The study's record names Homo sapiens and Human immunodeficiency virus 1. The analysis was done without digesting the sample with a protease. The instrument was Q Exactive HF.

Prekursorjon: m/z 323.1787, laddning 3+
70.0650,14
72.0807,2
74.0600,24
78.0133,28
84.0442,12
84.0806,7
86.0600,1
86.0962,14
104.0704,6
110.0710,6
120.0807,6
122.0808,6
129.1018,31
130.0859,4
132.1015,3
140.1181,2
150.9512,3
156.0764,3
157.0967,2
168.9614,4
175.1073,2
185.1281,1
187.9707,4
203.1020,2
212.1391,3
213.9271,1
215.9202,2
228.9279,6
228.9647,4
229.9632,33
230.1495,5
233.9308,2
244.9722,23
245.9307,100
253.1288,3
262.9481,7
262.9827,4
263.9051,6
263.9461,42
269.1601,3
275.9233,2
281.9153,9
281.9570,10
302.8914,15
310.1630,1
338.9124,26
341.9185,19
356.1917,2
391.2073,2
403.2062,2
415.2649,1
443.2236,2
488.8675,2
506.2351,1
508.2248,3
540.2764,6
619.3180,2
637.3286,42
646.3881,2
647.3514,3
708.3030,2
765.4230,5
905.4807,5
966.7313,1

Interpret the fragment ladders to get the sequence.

Precursor neutral mass is 966.514 Da (m/z 323.1787, charge state 3+).

y ions, from the C-terminus, starting at water plus a proton (19.018):
y1 132.1015: +113.0837 = L/I
y2 269.1601: +137.0586 = H
y3 356.1917: +87.0316 = S
y4 443.2236: +87.0319 = S
y5 540.2764: +97.0528 = P
y6 637.3286: +97.0522 = P
y7 765.4230: +128.0944 = K
From the last y ion up to MH+: 202.10 = perhaps T + T

Putting the steps together: [gap 202.10]KPPSSHL. This is not a full sequence. Each L may be isoleucine.

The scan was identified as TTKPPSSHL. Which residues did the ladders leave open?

TT weighs 202.095, for the gap of 202.10.
Total: 966.513 Da calculated, 966.514 Da from the precursor.

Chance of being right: 0.99
Marked peaks: y6 637.33; a1 74.06; immonium L/I 86.10; immonium P 70.07; immonium K-NH3 84.08; immonium H 110.07; y5 540.28; y7 765.42; y2 269.16; y1 132.10; y4 443.22; a2 175.11; b3-H2O^2 157.10; y6-H2O 619.32; b2 203.10; y3 356.19; int PPSSH 506.24; y6-H2O^2 310.16